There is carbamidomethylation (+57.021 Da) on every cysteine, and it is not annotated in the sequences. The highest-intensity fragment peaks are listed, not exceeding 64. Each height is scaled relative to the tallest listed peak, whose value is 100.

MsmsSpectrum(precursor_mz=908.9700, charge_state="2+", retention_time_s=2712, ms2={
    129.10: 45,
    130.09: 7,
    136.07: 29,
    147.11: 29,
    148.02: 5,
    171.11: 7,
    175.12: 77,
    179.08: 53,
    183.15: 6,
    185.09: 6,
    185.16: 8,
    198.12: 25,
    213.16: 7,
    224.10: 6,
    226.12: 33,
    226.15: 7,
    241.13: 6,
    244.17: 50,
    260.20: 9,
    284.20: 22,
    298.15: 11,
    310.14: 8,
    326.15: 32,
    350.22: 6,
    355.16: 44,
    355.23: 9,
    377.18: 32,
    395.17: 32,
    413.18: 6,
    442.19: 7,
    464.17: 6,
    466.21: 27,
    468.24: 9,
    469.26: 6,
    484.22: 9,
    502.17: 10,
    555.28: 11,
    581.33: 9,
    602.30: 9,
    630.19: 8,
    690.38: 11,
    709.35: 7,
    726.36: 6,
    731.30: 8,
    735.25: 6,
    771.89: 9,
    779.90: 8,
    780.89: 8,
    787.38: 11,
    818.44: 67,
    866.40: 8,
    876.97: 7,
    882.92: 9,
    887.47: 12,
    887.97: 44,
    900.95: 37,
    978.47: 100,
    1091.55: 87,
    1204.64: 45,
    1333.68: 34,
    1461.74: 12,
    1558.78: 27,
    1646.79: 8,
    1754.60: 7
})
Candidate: [Carbamyl]-KSPQELLCGASLISDR, strong, 90%
Modified residues: carbamylation on the N-terminus | Formula: C75H129N23O27S | Intensity explained: 50% | Backbone bonds with an ion: 10 of 15 | Protein: Prothrombin (F2, P00734)
Matched peaks: 175.12 -> y1 +R | 377.18 -> y3 +SD | 690.38 -> y6 +SLI | 818.44 -> y8 +GA | 978.47 -> y9 +C | 1091.55 -> y10 +L | 1204.64 -> y11 +L | 1333.68 -> y12 +E | 1461.74 -> y13 +Q | 1558.78 -> y14 +P | 779.90 -> y14^2+ | 241.13 -> b2-18 | 709.35 -> b6-17 | 555.28 -> b10-18^2+ | 185.09 -> internal SP | 198.12 -> internal PQ-28 | 226.12 -> internal PQ | 355.16 -> internal PQE | 442.19 -> internal SPQE | 468.24 -> internal PQEL | 581.33 -> internal PQELL

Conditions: Species sampled: Homo sapiens. The sample: material: lung tissue; clinical group: adjacent non-tumor lung; method: label-free LC-MS/MS, Q Exactive, basic reversed-phase fractionation; fraction: bRPLC fraction 03. The proteins underwent trypsin digestion. MS2 fragmentation method: HCD.